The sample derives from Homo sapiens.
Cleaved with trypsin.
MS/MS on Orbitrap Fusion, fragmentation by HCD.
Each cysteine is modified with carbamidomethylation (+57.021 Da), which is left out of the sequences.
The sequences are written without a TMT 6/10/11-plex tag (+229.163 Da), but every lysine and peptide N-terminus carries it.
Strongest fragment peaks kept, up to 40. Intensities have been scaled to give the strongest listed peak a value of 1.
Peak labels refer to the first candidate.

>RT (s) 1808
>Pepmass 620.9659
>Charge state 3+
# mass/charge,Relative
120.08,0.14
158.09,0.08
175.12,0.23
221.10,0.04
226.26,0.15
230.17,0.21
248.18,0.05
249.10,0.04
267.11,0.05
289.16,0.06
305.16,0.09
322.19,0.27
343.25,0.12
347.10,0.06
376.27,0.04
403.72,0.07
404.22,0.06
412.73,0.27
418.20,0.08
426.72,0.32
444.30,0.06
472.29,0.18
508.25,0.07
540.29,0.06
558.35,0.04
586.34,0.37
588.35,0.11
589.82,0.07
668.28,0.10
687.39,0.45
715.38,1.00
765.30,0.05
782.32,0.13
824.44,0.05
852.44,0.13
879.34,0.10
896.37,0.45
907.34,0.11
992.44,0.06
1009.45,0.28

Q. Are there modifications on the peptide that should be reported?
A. No, nothing to report.

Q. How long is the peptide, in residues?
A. Residues: 13.

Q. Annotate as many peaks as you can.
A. 715.38 b4, 687.39 a4, 896.37 y7, 586.34 b3, 426.72 b5²⁺, 1009.45 y8, 322.19 y2, 175.12 y1, 230.17 tag ion, 472.29 b2, 120.08 F immonium, 852.44 b5, 782.32 y6, 343.25 b1, 879.34 y7-NH3, 668.28 y5, 305.16 y2-NH3, 158.09 y1-NH3, 508.25 y4, 347.10 CGE internal, 540.29 b7²⁺, 444.30 a2, 824.44 a5, 267.11 EH internal, 765.30 y6-NH3, 249.10 EH-H2O internal

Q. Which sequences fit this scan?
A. LENEHLNNCGEFR - 0.99

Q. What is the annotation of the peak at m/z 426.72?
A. Identity of m/z 426.72: b5²⁺ - the first 5 residues (LENEH), charge 2+.